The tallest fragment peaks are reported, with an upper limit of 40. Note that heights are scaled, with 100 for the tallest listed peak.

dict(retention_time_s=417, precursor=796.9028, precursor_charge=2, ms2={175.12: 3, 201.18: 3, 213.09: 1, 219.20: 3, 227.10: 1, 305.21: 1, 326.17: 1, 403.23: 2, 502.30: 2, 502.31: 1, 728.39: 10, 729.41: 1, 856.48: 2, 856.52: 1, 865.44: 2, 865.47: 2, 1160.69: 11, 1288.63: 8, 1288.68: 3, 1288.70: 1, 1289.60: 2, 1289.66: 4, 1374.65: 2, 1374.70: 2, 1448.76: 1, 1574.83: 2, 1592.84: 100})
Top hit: (+42.01)-STSDK(+304.21)PEVVER
Chance of being right: 0.99
Chemical formula: C60[13C]7H113N18[15N]O25
Mass error: -28.2 ppm
Backbone bonds with an ion: 5 of 10
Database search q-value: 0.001
Neutral mass: 1591.791 Da
Order not shown by the fragments: S1-D4, P6-E7, V9-E10
Peak assignments: 175.12: y1 +R; 403.23: y3 +VE; 502.30: y4 +V; 728.39: y6 +PE; 1160.69: y7 +K(+304.21); 865.47: b5; 213.09: b2-H2O; 305.21: whole tag

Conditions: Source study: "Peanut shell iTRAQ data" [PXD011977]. organism=Arachis hypogaea. Conditions of this sample: run type: fraction series; material: shell; extract: high-pH reversed-phase peptide fraction; itraq channels: mixed treatment conditions. Digest: trypsin. Acquired on TripleTOF 5600.